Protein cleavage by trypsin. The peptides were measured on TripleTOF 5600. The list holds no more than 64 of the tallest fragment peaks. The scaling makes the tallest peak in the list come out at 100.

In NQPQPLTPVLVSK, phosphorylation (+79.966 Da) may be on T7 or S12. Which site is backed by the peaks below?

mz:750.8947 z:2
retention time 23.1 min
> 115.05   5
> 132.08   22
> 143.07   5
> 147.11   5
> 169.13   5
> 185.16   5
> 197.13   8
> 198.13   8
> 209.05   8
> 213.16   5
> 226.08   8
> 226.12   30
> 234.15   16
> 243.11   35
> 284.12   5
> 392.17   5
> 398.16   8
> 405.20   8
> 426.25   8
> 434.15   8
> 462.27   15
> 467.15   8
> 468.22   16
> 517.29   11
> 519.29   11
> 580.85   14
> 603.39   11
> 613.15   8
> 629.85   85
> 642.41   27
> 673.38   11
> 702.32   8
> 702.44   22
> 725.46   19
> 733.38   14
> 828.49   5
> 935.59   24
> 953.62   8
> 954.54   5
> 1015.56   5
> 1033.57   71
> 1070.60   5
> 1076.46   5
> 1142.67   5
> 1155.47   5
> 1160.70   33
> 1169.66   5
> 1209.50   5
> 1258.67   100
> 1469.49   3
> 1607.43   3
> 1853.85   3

Position of the modification: T7. Written out: NQPQPLT[+79.9663]PVLVSK. It is T7, and not S12, that fits y(2) at 234.15 and y(6) at 642.41.

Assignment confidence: very high, 99%
Ion assignments:
- 147.11: y(1)
- 169.13: int. PV-CO
- 197.13: int. PV
- 213.16: int. VL
- 226.12: int. QP
- 234.15: y(2)
- 243.11: b(2)
- 468.22: b(4)
- 517.29: y(9)(2+)
- 580.85: y(11)-H3PO4(2+)
- 629.85: y(11)(2+)
- 642.41: y(6)
- 725.46: y(7)-H3PO4
- 935.59: y(9)-H3PO4
- 1015.56: y(9)-H2O
- 1033.57: y(9)
- 1070.60: b(10)-H3PO4
- 1160.70: y(11)-H3PO4
- 1169.66: b(11)-H3PO4
- 1258.67: y(11)